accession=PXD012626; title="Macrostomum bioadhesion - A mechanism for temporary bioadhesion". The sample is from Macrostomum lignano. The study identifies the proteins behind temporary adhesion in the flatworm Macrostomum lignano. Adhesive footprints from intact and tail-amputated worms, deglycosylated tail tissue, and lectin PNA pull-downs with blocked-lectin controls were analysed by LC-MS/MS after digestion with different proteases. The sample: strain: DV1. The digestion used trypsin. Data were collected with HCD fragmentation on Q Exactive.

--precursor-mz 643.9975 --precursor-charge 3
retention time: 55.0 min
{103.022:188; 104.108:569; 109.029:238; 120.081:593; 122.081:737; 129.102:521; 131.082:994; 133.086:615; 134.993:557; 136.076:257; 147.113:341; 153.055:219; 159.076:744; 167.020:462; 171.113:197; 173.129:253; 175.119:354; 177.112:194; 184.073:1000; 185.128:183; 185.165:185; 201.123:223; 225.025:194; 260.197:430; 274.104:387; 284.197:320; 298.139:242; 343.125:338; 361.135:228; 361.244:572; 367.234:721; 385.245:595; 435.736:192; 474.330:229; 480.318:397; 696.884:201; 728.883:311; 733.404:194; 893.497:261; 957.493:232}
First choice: SADSIVDTALSHLQAM[Oxidation]VR
Reliability: 0.90
Other contenders: none close
Modifications: oxidation on M16
Theoretical neutral mass: 1928.9626 Da
Intensity explained: 28%
Cleavages seen: 8 of 17
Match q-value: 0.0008
Measured neutral mass: 1928.971 Da
Matched peaks:
| m/z | ion |
|---|---|
| 131.082 | a2 |
| 159.076 | b2 |
| 175.119 | y1 |
| 274.104 | b3 |
| 343.125 | b4-H2O |
| 361.135 | b4 |
| 435.736 | y7++ |
| 696.884 | y13-CH4SO++ |
| 728.883 | y13++ |
| 733.404 | y6 |
| 893.497 | y8-CH4SO |
| 957.493 | y8 |